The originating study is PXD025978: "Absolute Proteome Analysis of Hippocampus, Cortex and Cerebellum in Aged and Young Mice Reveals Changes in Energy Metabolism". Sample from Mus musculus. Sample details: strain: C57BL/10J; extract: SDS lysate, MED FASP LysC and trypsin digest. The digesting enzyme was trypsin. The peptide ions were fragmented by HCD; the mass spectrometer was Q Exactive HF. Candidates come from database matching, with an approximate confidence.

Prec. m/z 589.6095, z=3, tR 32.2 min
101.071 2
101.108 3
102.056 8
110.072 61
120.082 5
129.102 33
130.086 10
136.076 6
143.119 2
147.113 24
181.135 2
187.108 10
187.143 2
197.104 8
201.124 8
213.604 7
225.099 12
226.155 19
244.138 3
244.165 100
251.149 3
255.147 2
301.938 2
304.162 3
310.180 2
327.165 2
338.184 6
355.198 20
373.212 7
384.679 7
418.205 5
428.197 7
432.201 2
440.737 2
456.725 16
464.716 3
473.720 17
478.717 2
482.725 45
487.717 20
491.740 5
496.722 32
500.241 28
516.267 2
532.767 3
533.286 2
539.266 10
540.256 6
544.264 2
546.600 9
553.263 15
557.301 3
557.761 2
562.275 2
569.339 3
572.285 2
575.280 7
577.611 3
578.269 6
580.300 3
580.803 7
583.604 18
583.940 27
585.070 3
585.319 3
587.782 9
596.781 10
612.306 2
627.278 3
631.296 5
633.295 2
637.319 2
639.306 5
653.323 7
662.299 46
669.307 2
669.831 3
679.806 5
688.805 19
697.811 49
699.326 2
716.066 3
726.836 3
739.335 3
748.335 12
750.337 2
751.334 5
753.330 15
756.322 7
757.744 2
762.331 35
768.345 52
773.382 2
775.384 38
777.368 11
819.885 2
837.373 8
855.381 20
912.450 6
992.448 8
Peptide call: EVRMHDSHLSSDEPK - 0.99
Modified residues: none; Theoretical neutral mass: 1765.8053 Da; Mass error: +0.7 ppm; Share of listed intensity explained: 76%; Source protein: Excitatory amino acid transporter 2 (Slc1a2, P43006); Location: 15-29; Protein's organism: Mus musculus
Peaks accounted for:
101.108 → imm(K)
102.056 → a1
110.072 → imm(H)
129.102 → y1-H2O
130.086 → y1-NH3
147.113 → y1
187.108 → y3^2
197.104 → int. SH-CO
201.124 → a2
225.099 → int. SH
226.155 → y2-H2O
244.165 → y2
251.149 → int. HL
327.165 → b5^2
338.184 → int. SHL
355.198 → y3-H2O
373.212 → y3
384.679 → b6^2
428.197 → b7^2
456.725 → y8^2
487.717 → b8-H2O^2
496.722 → b8^2
500.241 → y9^2
516.267 → b4
544.264 → b9-H2O^2
553.263 → b9^2
557.761 → y10^2
583.604 → parent-H2O^3
583.940 → parent-NH3^3
587.782 → b10-H2O^2
596.781 → b10^2
631.296 → b11-H2O^2
653.323 → b5
662.299 → y6
688.805 → b12-H2O^2
697.811 → b12^2
750.337 → b6-H2O
753.330 → b13-H2O^2
762.331 → b13^2
768.345 → b6
775.384 → y7
837.373 → b7-H2O
855.381 → b7
912.450 → y8
992.448 → b8